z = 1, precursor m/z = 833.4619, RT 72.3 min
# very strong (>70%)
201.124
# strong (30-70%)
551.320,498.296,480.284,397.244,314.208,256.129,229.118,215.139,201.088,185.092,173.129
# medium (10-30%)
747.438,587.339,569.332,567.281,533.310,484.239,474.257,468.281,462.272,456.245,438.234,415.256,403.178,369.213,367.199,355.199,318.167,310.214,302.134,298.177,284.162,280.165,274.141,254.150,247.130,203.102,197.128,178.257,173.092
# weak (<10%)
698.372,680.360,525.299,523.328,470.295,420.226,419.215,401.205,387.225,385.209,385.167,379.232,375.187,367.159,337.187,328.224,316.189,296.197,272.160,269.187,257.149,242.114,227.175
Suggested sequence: SLLTTAEV (0.99)
Formula: C36H64N8O14; Monoisotopic mass: 832.4542 Da; Error: +0.5 ppm; Share of listed intensity explained: 46%; From protein: 60 kDa heat shock protein, mitochondrial (HSPD1, P10809); Neutral mass: 832.455 Da
Assignments:
173.129,a2
201.124,b2
229.118,y2-H2O
247.130,y2
256.129,internal-TTA-H2O
274.141,internal-TTA
298.177,internal-LTT-H2O
302.134,internal-TAE
310.214,internal-LLT-H2O
314.208,b3
316.189,internal-LTT
318.167,y3
328.224,internal-LLT
387.225,internal-LTTA
397.244,b4-H2O
401.205,y4-H2O
415.256,b4
419.215,y4
498.296,b5-H2O
569.332,b6-H2O
587.339,b6
698.372,b7-H2O

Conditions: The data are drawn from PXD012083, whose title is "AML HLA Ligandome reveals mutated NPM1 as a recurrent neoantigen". The biological material was derived from Homo sapiens. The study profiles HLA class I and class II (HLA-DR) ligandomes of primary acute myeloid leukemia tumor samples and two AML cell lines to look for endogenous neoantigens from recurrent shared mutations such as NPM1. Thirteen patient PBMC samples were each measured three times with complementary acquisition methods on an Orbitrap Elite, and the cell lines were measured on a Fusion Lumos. The sample: clinical group: acute myeloid leukemia; extract: HLA-bound peptides (immunoprecipitation). Digestion: none; peptides measured without protease treatment. Fragmentation method: HCD.